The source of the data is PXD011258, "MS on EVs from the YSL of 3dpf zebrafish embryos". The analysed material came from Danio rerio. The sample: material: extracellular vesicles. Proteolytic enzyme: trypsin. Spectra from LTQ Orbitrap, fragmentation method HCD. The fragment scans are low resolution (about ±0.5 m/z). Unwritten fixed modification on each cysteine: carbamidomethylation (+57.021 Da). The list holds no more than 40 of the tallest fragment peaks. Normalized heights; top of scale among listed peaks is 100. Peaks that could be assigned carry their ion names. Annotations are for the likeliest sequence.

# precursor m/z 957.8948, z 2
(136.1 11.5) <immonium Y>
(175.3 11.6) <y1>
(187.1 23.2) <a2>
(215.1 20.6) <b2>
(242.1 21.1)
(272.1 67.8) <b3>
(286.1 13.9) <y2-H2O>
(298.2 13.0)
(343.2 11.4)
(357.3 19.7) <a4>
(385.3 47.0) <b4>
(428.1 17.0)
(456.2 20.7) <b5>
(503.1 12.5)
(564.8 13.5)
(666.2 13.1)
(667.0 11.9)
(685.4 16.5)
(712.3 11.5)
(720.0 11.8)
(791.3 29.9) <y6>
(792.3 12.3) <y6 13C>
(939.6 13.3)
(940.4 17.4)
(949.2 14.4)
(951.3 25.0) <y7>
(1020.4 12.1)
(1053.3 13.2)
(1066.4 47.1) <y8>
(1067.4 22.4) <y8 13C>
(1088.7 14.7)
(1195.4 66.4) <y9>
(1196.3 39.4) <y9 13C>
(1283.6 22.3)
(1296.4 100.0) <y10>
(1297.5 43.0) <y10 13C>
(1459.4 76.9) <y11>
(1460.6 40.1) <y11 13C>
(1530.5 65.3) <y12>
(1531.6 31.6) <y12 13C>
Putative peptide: DVGLAYTES(fo)CPECTER
P(correct): 0.90
Molecular formula: C77H119N21O32S2 | Calculated mass: 1913.7771 Da | Mass error: -1.1 ppm | Backbone bonds with an ion: 10 of 15 | Species: Danio rerio | Measured neutral mass: 1913.775 Da | Residues the ladder does not order: D1-V2, P11-E15